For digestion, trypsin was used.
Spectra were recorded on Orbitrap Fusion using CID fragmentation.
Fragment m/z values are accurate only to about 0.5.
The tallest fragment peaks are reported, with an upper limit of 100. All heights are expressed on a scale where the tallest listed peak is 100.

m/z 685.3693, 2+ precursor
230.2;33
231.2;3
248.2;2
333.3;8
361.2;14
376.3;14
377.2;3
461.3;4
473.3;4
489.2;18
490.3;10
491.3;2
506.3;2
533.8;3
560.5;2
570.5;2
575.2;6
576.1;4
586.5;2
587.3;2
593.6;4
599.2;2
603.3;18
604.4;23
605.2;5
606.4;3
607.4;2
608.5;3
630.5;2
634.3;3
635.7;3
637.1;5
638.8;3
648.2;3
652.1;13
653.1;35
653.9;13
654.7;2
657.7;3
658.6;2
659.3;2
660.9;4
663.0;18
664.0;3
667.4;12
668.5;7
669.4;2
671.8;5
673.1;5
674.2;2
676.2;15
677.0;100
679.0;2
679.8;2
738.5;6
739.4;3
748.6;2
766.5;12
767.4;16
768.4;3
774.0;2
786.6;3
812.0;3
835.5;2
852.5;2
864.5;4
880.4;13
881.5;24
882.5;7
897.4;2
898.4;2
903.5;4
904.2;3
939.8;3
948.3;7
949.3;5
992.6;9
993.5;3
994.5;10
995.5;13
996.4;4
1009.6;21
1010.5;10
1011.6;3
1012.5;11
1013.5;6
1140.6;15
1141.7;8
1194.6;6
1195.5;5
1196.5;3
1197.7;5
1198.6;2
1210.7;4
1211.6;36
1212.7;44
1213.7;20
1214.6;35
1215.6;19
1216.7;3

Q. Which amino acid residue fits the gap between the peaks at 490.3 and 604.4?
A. The gap amounts to 114.1; the matching residue is asparagine (N) at residue mass 114.0.

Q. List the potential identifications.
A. (tmt)-MQNYNNK(tmt) (high, 99%)

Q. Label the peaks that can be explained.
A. 333.3 [a1], 361.2 [b1], 376.3 [y1], 377.2 [y1 iso1], 461.3 [a2], 473.3 [y2-NH3], 489.2 [b2], 490.3 [y2], 491.3 [y2 iso1], 587.3 [y3-NH3], 603.3 [b3], 604.4 [y3], 605.2 [y3 iso1], 676.2 [precursor-H2O++], 766.5 [b4], 767.4 [y4], 768.4 [y4 iso1], 852.5 [a5], 864.5 [y5-NH3], 880.4 [b5], 881.5 [y5], 882.5 [y5 iso1], 992.6 [y6-NH3], 993.5 [y6-NH3 iso1], 994.5 [b6], 1009.6 [y6], 1010.5 [y6 iso1]

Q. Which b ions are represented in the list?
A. b1, b2, b3, b4, b5 and b6.

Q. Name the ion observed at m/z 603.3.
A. m/z 603.3 is assigned as b3, that is, the first 3 residues (MQN), charge 1+.

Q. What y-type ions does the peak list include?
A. y1, y2, y3, y4, y5 and y6.

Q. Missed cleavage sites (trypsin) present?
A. Zero.